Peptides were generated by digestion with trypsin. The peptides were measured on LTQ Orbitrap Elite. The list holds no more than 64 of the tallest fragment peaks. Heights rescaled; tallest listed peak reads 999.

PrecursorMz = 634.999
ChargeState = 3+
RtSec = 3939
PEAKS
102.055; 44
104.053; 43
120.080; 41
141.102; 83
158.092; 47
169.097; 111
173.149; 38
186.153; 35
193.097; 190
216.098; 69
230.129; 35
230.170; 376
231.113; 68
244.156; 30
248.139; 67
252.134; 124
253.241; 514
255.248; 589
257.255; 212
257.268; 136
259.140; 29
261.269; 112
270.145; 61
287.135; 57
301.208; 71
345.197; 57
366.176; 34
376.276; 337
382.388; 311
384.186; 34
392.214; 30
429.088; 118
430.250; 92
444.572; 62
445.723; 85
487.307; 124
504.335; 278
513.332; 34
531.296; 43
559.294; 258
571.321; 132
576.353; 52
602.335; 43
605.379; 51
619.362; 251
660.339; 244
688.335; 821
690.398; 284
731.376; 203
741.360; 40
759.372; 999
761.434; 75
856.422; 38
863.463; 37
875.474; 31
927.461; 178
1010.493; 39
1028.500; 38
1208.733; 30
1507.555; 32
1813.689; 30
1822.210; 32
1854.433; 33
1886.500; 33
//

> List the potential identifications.
[TMT6plex]-AEEEAPATNAADQK[TMT6plex] (almost certain, 99%)

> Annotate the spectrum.
ion	m/z
b(5)	759.37
b(4)	688.34
cleaved tag	230.17
y(1)	376.28
y(4)	690.40
y(2)	504.34
b(3)	559.29
y(3)	619.36
a(4)	660.34
a(5)	731.38
b(7)	927.46
y(2)-NH3	487.31
PAT-H2O internal	252.13
AP internal	169.10
b(2)	430.25
AP-CO internal	141.10
y(5)	761.43
b(1)	301.21
TN internal	216.10
PAT internal	270.15
ATN internal	287.14
immonium E	102.06
y(3)-NH3	602.34
a(3)	531.30
b(5)-H2O	741.36
b(8)-H2O	1010.49
b(8)	1028.50
b(6)	856.42
PATN internal	384.19
y(6)	875.47
y(2)-NH3^2+	244.16

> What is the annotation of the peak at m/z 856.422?
Ion b(6) is the peak at m/z 856.422: the first 6 residues (AEEEAP), charge 1+.

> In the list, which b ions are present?
b1, b2, b3, b4, b5, b6, b7 and b8.